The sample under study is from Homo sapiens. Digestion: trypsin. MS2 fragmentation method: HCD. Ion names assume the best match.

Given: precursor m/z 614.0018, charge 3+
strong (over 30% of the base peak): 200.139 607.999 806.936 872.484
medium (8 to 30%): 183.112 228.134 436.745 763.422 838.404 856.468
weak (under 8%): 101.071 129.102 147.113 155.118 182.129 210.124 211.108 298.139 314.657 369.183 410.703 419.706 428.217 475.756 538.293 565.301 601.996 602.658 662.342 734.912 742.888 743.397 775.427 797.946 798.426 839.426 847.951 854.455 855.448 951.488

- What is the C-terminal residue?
  K = lysine.

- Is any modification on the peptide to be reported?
  No reportable modification.

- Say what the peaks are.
  147.11  y1 +K
662.34  y5
775.43  y6 +I
872.48  y7 +P
436.75  y7++
734.91  y12++
763.42  y13++ +G
806.94  y14++ +S
538.29  y14+++
856.47  y15++ +V
228.13  b2 +QV
428.22  b8++
129.10  y1-H2O
798.43  y14-NH3++
847.95  y15-NH3++
210.12  b2-H2O
211.11  b2-NH3
298.14  b3-NH3
369.18  b7-NH3++
838.40  b8-NH3
419.71  b8-NH3++
951.49  b9-NH3
475.76  b9-H2O++
101.07  a1
200.14  a2
608.00  prec-H2O+++

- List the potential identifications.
  QVSGPERTIPITREEK
Certainty: 99%